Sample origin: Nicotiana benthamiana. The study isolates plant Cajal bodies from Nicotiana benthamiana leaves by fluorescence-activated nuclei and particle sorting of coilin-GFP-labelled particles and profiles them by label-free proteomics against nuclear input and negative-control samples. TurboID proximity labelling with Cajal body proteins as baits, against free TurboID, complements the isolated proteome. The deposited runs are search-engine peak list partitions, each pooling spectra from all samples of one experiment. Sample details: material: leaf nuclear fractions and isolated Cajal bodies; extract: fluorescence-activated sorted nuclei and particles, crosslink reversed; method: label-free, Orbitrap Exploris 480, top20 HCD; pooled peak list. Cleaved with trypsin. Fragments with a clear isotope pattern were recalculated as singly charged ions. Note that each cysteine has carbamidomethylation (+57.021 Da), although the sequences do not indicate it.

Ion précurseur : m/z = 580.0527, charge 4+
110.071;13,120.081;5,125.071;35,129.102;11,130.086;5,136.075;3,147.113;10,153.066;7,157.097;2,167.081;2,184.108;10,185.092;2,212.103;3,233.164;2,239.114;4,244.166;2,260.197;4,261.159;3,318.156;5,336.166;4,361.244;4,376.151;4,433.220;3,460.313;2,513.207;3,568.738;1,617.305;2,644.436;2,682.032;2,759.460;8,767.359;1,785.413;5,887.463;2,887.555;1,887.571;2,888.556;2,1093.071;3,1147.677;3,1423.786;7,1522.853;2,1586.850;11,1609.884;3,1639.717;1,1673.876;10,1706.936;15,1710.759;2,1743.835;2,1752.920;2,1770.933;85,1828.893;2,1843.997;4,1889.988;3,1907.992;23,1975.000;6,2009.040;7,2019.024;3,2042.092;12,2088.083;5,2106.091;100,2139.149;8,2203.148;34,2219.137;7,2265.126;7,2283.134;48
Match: NPPTHPSYFEM[Oxidation]IKDAIVTLK
Match confidence: almost certain, 99%
Modifications: oxidation on M11; Mass error: -0.3 ppm; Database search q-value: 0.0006; Residues whose order the peaks leave open: F9-E10, M11-I12, A15-I16
Peak labels: 110.07 = imm(H) | 120.08 = imm(F) | 129.10 = y1-18 | 130.09 = y1-17 | 136.08 = imm(Y) | 147.11 = y1 | 157.10 = int(PS-28) | 167.08 = int(PS-18) | 184.11 = a2 | 185.09 = int(PS) | 212.10 = b2 | 239.11 = int(TH) | 260.20 = y2 | 318.16 = int(PTH-18) | 336.17 = int(PTH) | 361.24 = y3 | 433.22 = int(PPTH) | 460.31 = y4 | 617.31 = int(PPTHPS) | 644.44 = y6 | 759.46 = y7 | 785.41 = y13-17^2+ | 887.56 = y8 | 1093.07 = y19-18^2+ | 1147.68 = y10 | 1423.79 = y12 | 1522.85 = y13-64 | 1586.85 = y13 | 1609.88 = y14-64 | 1673.88 = y14 | 1706.94 = y15-64 | 1752.92 = y15-18 | 1770.93 = y15 | 1844.00 = y16-64 | 1889.99 = y16-18 | 1907.99 = y16 | 2009.04 = y17 | 2042.09 = y18-64 | 2088.08 = y18-18 | 2106.09 = y18 | 2139.15 = y19-64 | 2203.15 = y19